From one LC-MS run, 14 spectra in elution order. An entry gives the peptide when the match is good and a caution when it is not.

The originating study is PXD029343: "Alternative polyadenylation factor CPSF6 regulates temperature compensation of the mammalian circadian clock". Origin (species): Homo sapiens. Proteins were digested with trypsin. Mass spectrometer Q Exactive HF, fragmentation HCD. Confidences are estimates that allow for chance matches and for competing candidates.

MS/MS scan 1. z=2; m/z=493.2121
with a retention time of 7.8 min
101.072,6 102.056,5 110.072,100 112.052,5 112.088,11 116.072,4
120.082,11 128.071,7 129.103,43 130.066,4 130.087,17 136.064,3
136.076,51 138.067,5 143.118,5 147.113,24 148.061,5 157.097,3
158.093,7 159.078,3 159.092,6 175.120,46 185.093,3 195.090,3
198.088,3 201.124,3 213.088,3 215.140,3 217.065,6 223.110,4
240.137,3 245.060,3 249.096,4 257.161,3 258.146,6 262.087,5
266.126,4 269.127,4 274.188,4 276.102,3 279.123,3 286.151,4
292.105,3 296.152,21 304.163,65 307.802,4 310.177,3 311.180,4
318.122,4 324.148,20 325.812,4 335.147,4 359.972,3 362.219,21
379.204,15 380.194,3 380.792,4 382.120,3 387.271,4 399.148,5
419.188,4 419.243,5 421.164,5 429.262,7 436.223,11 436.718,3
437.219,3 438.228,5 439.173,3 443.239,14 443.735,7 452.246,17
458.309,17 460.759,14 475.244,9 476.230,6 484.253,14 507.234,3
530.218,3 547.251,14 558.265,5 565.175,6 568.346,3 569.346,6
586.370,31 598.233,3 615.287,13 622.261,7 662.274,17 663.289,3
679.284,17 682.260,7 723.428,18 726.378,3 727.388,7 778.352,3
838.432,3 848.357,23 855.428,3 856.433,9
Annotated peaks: {"101.072": "Imm-Q", "102.056": "Imm-E", "110.072": "Imm-H", "112.088": "Imm-R-NH3", "158.093": "y1-NH3", "159.092": "Imm-W", "175.120": "y1", "286.151": "y2-H2O", "296.152": "a2", "304.163": "y2", "324.148": "b2", "419.188": "y3", "421.164": "b3-H2O", "439.173": "b3", "530.218": "y4-NH3", "547.251": "y4", "662.274": "y5", "682.260": "b5", "848.357": "y6"}
Best candidate: HWDQN[+0.9840]ER
Est. probability: 99%

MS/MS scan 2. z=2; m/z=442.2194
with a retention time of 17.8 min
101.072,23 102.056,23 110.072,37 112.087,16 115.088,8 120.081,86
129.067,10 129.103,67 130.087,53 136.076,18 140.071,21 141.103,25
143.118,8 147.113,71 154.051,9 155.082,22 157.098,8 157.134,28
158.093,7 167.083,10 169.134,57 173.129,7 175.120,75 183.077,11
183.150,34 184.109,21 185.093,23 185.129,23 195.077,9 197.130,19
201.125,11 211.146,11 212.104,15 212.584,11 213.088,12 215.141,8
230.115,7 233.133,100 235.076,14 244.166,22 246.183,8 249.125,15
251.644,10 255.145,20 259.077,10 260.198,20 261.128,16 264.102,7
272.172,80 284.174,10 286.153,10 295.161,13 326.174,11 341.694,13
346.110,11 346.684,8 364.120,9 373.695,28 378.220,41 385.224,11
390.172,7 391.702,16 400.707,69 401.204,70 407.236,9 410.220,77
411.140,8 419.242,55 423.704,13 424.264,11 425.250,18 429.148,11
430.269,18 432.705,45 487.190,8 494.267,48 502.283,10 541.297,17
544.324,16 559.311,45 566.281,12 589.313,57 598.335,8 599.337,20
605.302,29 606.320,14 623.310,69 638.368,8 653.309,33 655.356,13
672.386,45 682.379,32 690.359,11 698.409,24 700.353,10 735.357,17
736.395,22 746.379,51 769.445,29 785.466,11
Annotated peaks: {"102.056": "Imm-E", "129.103": "y1-H2O", "130.087": "y1-NH3", "147.113": "y1", "197.130": "b2-CH4SO", "233.133": "a2", "260.198": "y2", "261.128": "b2", "326.174": "b3-CH4SO", "390.172": "b3", "410.220": "prec-CH4SO 2+", "494.267": "y4", "605.302": "y5-H2O", "623.310": "y5", "736.395": "y6"}
Best candidate: M[+15.9949]LEAM[+31.9898]IK
Est. probability: 90%

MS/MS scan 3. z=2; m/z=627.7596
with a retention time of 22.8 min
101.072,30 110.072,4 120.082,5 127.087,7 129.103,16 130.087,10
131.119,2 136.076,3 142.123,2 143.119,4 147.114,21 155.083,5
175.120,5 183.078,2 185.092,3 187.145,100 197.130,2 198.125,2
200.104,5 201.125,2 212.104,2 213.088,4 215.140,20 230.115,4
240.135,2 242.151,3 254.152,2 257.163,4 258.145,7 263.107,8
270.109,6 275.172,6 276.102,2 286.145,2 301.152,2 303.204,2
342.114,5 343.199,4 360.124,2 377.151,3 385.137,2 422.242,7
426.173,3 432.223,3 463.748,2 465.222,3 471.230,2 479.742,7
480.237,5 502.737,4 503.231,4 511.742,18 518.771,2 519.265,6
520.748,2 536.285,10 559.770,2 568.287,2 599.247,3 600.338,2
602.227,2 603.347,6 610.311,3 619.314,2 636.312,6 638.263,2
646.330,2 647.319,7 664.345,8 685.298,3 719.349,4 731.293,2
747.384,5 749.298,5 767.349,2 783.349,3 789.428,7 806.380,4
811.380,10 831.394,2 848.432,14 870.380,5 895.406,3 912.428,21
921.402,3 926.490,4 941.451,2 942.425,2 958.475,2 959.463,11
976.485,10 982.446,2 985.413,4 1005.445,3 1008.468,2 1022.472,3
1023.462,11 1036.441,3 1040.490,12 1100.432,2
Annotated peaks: {"120.082": "Imm-F", "127.087": "a2", "155.083": "b2", "175.120": "y1", "270.109": "b3", "385.137": "b4", "432.223": "y4", "599.247": "y11 2+", "636.312": "y6", "719.349": "y7-CH4SO", "783.349": "y7", "806.380": "y8-CH4SO", "870.380": "y8", "985.413": "y9", "1036.441": "y10-CH4SO", "1100.432": "y10"}
Best candidate: GPDN[+0.9840]SM[+15.9949]GFGAER
Est. probability: 90%

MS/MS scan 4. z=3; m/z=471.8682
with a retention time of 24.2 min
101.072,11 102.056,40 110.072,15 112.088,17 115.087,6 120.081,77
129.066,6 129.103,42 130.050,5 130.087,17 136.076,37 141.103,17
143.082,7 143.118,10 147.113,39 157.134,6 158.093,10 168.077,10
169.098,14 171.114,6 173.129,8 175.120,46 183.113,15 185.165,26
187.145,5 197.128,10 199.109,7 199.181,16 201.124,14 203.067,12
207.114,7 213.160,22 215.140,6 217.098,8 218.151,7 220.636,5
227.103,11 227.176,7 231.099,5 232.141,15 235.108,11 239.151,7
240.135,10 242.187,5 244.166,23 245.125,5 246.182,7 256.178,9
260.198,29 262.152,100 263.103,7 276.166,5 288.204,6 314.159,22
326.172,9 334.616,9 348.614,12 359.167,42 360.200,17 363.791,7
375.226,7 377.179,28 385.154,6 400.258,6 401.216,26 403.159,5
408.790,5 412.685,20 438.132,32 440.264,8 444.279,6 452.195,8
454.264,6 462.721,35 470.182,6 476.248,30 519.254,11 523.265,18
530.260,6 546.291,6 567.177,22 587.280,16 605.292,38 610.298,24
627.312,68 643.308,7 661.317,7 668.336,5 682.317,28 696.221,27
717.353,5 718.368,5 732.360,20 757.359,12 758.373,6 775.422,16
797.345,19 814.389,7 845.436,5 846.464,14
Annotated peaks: {"102.056": "Imm-E", "112.088": "Imm-R-NH3", "158.093": "y1-NH3", "175.120": "y1", "239.151": "b2-NH3", "245.125": "y2-NH3", "256.178": "b2", "262.152": "y2", "348.614": "b5 2+", "359.167": "y3-H2O", "377.179": "y3", "438.132": "b3", "476.248": "y4", "567.177": "b4", "587.280": "y5-H2O", "605.292": "y5", "696.221": "b5"}
Best candidate: VREEEIEVDSR with an iron(III) ion in place of three protons (+52.911 Da); the site is not settled
Est. probability: 90%

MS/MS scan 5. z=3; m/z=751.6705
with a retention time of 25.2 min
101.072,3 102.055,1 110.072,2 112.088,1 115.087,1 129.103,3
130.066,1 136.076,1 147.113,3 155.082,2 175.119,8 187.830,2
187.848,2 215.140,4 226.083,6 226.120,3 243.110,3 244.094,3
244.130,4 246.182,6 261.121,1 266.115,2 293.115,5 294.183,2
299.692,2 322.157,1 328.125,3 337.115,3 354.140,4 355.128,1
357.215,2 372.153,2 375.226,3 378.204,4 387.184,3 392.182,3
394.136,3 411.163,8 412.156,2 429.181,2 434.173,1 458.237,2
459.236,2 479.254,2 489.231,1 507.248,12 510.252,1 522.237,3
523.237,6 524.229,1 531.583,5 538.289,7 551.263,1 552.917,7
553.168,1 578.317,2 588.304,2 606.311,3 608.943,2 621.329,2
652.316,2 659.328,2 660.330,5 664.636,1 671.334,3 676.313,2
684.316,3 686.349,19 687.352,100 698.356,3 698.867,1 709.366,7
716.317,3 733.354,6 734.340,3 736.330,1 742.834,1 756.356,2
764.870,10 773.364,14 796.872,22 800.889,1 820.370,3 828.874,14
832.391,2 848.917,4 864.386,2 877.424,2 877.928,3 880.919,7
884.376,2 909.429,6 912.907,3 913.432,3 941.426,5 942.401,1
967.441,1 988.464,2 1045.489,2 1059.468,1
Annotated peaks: {"101.072": "Imm-Q", "102.055": "a1", "110.072": "Imm-H", "112.088": "Imm-R-NH3", "175.119": "y1", "226.083": "b2-H2O", "244.094": "b2", "322.157": "y2", "354.140": "b3-H2O", "355.128": "b3-NH3", "372.153": "b3", "387.184": "y6 2+", "411.163": "b4-H2O", "429.181": "b4", "434.173": "y3-NH3", "676.313": "y5", "684.316": "y12-CH4SO 2+", "709.366": "y6-CH4SO", "716.317": "y12 2+", "773.364": "y6", "796.872": "y14-CH4SO 2+", "820.370": "y14-NH3 2+", "828.874": "y14 2+", "832.391": "y15-CH4SO 2+", "864.386": "y15 2+", "880.919": "y16-CH4SO 2+", "909.429": "y17-CH4SO 2+", "912.907": "y16 2+", "941.426": "y17 2+", "967.441": "y8"}
Best candidate: ENQGPAPQGMIM[+31.9898]GHPPQEM[+15.9949]R
Est. probability: 55%
Other contenders: ENQGPAPQGM[+31.9898]IMGHPPQEM[+15.9949]R, probability 35%
These differ only in where the modification sits.

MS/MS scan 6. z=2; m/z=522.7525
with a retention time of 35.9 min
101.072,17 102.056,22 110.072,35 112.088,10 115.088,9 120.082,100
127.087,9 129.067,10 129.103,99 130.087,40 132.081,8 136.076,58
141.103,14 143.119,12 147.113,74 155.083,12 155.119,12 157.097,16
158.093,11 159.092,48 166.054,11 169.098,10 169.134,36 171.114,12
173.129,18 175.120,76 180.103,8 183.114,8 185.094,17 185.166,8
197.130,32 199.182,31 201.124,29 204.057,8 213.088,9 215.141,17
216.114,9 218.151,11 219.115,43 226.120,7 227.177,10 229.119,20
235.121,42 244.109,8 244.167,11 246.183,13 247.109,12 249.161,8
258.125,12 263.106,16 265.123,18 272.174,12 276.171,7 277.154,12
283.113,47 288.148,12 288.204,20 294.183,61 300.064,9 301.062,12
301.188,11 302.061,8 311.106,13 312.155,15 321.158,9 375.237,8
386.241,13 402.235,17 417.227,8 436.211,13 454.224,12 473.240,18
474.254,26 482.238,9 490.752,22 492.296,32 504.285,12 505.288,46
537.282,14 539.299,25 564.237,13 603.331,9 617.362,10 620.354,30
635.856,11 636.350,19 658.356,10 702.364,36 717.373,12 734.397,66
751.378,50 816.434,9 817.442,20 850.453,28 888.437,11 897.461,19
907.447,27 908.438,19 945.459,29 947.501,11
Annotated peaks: {"101.072": "Imm-Q", "112.088": "Imm-R-NH3", "120.082": "Imm-F", "136.076": "Imm-Y", "158.093": "y1-NH3", "175.120": "y1", "247.109": "b2-CH4SO", "283.113": "a2", "288.204": "y2", "311.106": "b2", "490.752": "prec-CH4SO 2+", "492.296": "y4", "603.331": "y5-NH3", "620.354": "y5", "717.373": "y6-NH3", "734.397": "y6", "897.461": "y7"}
Best candidate: M[+15.9949]YNQGFIR
Est. probability: 99%

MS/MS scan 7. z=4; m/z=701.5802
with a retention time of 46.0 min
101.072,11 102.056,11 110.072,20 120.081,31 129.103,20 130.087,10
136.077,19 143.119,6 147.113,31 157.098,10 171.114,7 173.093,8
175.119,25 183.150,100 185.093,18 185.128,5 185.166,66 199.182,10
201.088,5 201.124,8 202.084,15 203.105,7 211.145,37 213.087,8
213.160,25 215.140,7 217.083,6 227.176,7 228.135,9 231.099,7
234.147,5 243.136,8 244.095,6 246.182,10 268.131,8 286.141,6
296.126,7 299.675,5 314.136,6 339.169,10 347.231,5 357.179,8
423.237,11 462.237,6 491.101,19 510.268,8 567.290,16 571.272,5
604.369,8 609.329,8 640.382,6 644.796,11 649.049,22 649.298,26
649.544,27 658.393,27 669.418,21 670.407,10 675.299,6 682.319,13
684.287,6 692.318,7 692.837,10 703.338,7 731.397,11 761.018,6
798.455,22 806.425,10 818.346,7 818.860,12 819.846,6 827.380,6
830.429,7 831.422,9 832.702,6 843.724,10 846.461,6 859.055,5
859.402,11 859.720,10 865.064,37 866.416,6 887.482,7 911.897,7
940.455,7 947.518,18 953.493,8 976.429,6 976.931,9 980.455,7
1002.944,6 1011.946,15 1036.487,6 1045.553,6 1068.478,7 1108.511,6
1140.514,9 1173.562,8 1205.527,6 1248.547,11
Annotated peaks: {"102.056": "Imm-E", "110.072": "Imm-H", "129.103": "y1-H2O", "130.087": "y1-NH3", "147.113": "y1", "183.150": "a2", "211.145": "b2", "246.182": "y2", "296.126": "int(PSE-H2O)", "314.136": "int(PSE)", "347.231": "y3", "571.272": "int(PSEGSL)", "703.338": "b14 2+", "818.860": "y14 2+", "832.702": "y23 3+", "865.064": "y24 3+", "911.897": "y16 2+", "976.429": "y17 2+", "976.931": "y17 2+ isotope", "1002.944": "y18-H2O 2+", "1011.946": "y18 2+", "1036.487": "y19-CH4SO 2+", "1068.478": "y19 2+", "1108.511": "y21-CH4SO 2+", "1140.514": "y21 2+", "1248.547": "y23 2+"}
Best candidate: PLPSEGSLAEADHTAHEEM[+15.9949]EAHTTVK
Est. probability: 90%

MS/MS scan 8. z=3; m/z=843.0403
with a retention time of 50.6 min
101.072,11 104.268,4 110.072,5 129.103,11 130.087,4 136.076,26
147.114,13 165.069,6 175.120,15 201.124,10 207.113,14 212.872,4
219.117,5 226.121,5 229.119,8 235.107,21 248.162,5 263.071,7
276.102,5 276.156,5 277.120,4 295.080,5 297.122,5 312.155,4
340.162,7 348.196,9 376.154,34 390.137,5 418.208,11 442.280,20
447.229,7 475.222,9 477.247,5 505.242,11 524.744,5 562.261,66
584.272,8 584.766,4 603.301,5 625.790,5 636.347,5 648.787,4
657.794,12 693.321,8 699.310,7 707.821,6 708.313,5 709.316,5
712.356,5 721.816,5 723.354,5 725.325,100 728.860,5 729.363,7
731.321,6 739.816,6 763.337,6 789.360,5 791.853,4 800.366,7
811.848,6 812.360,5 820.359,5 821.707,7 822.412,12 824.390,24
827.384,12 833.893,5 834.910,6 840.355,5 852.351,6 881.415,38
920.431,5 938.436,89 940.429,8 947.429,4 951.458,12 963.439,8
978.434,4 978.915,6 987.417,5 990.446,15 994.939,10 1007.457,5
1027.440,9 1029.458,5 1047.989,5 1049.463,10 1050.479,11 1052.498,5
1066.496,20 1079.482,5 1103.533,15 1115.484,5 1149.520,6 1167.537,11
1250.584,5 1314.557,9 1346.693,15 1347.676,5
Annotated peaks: {"101.072": "Imm-Q", "110.072": "Imm-H", "136.076": "Imm-Y", "175.120": "y1", "201.124": "a2", "229.119": "b2", "263.071": "int(DM[+15.9949])", "295.080": "int(MM[+31.9898])", "312.155": "b3-CH4SO", "376.154": "b3", "418.208": "y4", "447.229": "a4", "475.222": "b4", "477.247": "int(PHLE)", "505.242": "y5", "524.744": "y11-H2O 2+", "562.261": "y6", "584.272": "b10 2+", "693.321": "int(PHLETD)", "725.325": "y7", "821.707": "prec-CH4SO 3+", "822.412": "b7", "824.390": "y8", "852.351": "b15 2+", "881.415": "y9", "920.431": "y10-H2O", "938.436": "y10", "951.458": "b8", "1049.463": "y11-NH3", "1052.498": "b9", "1066.496": "y11", "1103.533": "b10-CH4SO", "1149.520": "b10-H2O", "1167.537": "b10"}
Best candidate: LDM[+15.9949]VPHLETDMM[+31.9898]QGGVYGSGGER
Est. probability: 50%
Other contenders: LDM[+15.9949]VPHLETDM[+31.9898]MQGGVYGSGGER, probability 40%
These differ only in where the modification sits.

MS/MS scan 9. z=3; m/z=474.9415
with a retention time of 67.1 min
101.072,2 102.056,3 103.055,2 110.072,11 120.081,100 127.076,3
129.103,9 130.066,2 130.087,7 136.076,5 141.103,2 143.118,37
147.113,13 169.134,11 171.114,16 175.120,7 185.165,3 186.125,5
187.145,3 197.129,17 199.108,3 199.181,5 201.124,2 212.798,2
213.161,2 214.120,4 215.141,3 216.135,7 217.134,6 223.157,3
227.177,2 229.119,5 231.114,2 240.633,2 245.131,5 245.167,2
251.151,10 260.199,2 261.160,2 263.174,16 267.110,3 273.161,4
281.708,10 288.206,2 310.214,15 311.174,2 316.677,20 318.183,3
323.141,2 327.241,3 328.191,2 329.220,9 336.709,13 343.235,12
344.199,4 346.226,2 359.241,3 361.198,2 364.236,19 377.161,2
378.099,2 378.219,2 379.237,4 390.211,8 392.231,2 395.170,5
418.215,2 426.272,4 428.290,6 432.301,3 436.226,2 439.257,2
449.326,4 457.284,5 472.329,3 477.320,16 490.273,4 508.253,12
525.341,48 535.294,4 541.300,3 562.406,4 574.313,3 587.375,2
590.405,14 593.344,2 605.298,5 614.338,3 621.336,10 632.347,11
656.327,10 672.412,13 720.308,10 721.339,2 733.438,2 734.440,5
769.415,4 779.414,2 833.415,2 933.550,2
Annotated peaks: {"110.072": "Imm-H", "129.103": "y1-H2O", "130.087": "y1-NH3", "147.113": "y1", "199.181": "a2", "227.177": "b2", "343.235": "y3", "346.226": "b3-H2O", "364.236": "b3", "426.272": "y4-CH4SO", "449.326": "a4", "477.320": "b4", "490.273": "y4", "541.300": "y5-CH4SO", "562.406": "a5", "590.405": "b5", "605.298": "y5", "656.327": "y6-CH4SO", "769.415": "y7-CH4SO", "833.415": "y7", "933.550": "b8"}
Best candidate: LLHLLLDDM[+15.9949]PVK
Est. probability: 99%

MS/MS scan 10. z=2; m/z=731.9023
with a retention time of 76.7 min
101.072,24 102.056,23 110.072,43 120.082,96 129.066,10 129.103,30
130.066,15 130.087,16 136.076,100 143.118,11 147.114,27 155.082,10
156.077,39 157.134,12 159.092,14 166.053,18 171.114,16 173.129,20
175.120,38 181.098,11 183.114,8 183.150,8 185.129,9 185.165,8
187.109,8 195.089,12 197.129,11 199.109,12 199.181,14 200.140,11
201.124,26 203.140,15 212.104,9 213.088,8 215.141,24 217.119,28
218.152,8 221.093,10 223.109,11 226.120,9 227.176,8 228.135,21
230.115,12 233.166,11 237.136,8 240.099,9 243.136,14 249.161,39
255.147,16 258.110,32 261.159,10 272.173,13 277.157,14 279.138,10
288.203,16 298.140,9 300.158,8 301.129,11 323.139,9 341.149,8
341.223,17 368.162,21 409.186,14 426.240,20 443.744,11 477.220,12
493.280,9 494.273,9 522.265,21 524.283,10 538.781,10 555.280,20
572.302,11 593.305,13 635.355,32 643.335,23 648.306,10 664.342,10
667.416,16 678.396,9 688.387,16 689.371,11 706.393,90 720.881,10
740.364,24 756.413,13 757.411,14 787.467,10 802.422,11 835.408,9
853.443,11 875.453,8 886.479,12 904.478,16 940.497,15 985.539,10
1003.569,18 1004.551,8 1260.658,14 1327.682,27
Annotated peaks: {"101.072": "Imm-Q", "102.056": "Imm-E", "110.072": "Imm-H", "185.129": "y2-H2O", "195.089": "b2", "203.140": "y2", "409.186": "b4", "426.240": "int(PTVQ)", "443.744": "b9-H2O 2+", "493.280": "b10-H2O 2+", "494.273": "a5", "522.265": "b5", "555.280": "int(PTVQE)", "635.355": "b6", "643.335": "y6-NH3", "678.396": "a7", "688.387": "b7-H2O", "706.393": "b7", "757.411": "y7", "886.479": "b9-H2O", "904.478": "b9", "985.539": "b10-H2O", "1003.569": "b10", "1260.658": "b12"}
Best candidate: GHVDILAPTVQELA
Est. probability: 99%

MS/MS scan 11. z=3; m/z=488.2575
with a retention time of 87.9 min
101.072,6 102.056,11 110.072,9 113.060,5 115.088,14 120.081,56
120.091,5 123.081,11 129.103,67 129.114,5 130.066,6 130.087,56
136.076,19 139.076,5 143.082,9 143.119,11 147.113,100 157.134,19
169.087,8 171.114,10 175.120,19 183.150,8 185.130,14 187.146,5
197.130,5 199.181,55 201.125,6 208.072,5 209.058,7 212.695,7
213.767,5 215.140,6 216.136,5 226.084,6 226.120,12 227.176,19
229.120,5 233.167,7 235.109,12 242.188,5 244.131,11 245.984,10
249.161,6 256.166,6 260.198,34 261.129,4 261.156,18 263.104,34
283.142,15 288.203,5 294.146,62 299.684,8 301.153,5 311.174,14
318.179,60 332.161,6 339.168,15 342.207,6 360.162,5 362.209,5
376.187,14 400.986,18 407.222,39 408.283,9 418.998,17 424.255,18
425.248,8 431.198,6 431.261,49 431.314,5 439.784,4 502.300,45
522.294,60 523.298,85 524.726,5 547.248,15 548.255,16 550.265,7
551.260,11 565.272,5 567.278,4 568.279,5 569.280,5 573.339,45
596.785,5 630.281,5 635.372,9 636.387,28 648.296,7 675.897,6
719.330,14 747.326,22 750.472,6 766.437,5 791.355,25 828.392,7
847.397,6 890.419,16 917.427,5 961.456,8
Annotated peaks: {"129.103": "y1-H2O", "130.087": "y1-NH3", "147.113": "y1", "199.181": "a2", "216.136": "y4 2+", "227.176": "b2", "244.131": "y2-NH3", "256.166": "int(AAL)", "261.156": "y2", "301.153": "y3-NH3", "318.179": "y3", "431.261": "y4", "502.300": "y5", "573.339": "y6", "791.355": "b7", "890.419": "b8", "961.456": "b9"}
Best candidate: ILPTLEAVAALGNK and an iron(III) ion in place of three protons (+52.911 Da), position not fixed by the fragments
Est. probability: 90%

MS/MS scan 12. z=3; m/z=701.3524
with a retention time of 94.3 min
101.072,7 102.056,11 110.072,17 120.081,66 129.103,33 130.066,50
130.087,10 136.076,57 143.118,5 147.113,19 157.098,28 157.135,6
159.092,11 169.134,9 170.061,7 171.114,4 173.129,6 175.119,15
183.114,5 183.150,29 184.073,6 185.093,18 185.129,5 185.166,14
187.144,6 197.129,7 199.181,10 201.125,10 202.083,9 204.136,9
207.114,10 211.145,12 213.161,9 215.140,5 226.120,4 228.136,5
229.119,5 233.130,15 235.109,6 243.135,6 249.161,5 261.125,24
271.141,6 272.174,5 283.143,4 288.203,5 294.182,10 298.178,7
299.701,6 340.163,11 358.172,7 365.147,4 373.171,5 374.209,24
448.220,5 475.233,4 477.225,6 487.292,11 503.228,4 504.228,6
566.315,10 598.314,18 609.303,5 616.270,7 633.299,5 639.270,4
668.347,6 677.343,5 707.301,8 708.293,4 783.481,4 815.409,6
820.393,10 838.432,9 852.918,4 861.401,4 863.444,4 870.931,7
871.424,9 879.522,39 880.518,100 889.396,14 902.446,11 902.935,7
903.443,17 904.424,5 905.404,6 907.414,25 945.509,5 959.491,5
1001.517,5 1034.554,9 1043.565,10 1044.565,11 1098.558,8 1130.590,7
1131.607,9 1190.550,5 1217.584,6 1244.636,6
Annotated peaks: {"120.081": "Imm-F", "129.103": "y1-H2O", "130.087": "y1-NH3", "147.113": "y1", "157.098": "a2", "185.093": "b2", "294.182": "y2", "298.178": "b3", "365.147": "int(ND[+21.9819]L)", "448.220": "int(VSFN)", "566.315": "y10-CH4SO 2+", "598.314": "y10 2+", "668.347": "y5", "707.301": "b7", "815.409": "y6", "820.393": "b8", "870.931": "y16-CH4SO 2+", "889.396": "b9-H2O", "902.446": "y7", "902.935": "y16 2+", "907.414": "b9", "1001.517": "y8", "1098.558": "y9"}
Best candidate: SPITGNDLSPPVSFNLM[+15.9949]FK and a sodium ion in place of a proton (+21.982 Da), position not fixed by the fragments
Est. probability: 90%

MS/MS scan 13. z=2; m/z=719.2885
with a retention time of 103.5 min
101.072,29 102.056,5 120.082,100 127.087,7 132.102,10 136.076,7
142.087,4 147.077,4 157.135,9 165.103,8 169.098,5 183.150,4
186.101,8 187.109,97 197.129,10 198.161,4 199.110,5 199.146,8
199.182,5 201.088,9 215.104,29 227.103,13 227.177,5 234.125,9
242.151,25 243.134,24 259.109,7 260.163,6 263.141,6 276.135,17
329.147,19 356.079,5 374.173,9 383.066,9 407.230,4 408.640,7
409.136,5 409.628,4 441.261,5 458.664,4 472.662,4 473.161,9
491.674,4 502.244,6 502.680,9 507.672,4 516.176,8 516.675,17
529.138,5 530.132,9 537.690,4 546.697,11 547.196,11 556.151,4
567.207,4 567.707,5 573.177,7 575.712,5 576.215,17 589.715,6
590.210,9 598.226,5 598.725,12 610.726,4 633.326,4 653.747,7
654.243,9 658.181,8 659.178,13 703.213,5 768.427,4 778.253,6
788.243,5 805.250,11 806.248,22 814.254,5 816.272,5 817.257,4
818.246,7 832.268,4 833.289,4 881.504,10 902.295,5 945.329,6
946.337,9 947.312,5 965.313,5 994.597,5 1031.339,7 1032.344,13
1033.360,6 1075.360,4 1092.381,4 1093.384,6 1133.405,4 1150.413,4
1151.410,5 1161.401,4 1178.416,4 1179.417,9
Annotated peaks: {"101.072": "Imm-Q", "102.056": "Imm-E", "120.082": "Imm-F", "132.102": "y1", "187.109": "a2", "215.104": "b2", "242.151": "y2-H2O", "243.134": "y2-NH3", "260.163": "y2", "329.147": "b3", "374.173": "int(FPE)", "407.230": "y3", "633.326": "y5", "658.181": "b5", "805.250": "b6", "902.295": "b7", "945.329": "y7-NH3", "1031.339": "b8", "1092.381": "y8-NH3", "1150.413": "a9", "1151.410": "a9 isotope", "1161.401": "b9-NH3", "1178.416": "b9"}
Best candidate: DVNFEFPEFQL with an iron(III) ion in place of three protons (+52.911 Da); the site is not settled
Est. probability: 90%

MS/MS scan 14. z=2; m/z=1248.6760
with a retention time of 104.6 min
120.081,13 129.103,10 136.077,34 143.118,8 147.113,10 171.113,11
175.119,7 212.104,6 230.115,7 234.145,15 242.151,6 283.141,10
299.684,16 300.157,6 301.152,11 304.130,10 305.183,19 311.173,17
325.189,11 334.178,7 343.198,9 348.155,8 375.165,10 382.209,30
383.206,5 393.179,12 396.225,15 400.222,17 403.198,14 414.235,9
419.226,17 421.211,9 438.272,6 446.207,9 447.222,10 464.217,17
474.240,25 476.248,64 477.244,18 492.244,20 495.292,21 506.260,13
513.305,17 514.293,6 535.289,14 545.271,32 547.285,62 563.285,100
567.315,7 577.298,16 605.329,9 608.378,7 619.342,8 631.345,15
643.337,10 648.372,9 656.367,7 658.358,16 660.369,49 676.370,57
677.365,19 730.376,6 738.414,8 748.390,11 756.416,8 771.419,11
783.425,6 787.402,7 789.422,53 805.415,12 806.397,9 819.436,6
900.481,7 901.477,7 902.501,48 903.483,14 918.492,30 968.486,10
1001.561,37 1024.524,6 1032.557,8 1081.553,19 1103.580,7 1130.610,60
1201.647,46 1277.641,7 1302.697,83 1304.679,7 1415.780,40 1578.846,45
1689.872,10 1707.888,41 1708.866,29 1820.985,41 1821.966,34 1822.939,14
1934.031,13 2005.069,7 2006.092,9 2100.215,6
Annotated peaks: {"129.103": "y1-H2O", "136.077": "Imm-Y", "143.118": "a2", "147.113": "y1", "171.113": "b2", "212.104": "int(SAA-H2O)", "230.115": "int(SAA)", "234.145": "y2", "242.151": "int(LAG)", "300.157": "int(AEV)", "305.183": "y3", "334.178": "b3", "343.198": "int(SAAI)", "393.179": "int(YSAA)", "403.198": "b4-H2O", "419.226": "y4", "421.211": "b4", "474.240": "b5-H2O", "476.248": "y5", "492.244": "b5", "535.289": "a6", "545.271": "b6-H2O", "547.285": "y6", "563.285": "b6", "643.337": "y7-NH3", "648.372": "a7", "658.358": "b7-H2O", "660.369": "y7", "676.370": "b7", "789.422": "y8", "900.481": "b9-H2O", "901.477": "b9-H2O isotope", "902.501": "y9", "918.492": "b9", "1001.561": "y10", "1081.553": "b10", "1130.610": "y11", "1201.647": "y12", "1302.697": "y13", "1415.780": "y14", "1578.846": "y15", "1689.872": "y16-H2O", "1820.985": "y17"}
Best candidate: AVYSAAILEYLTAEVLELAGNASK
Est. probability: 99%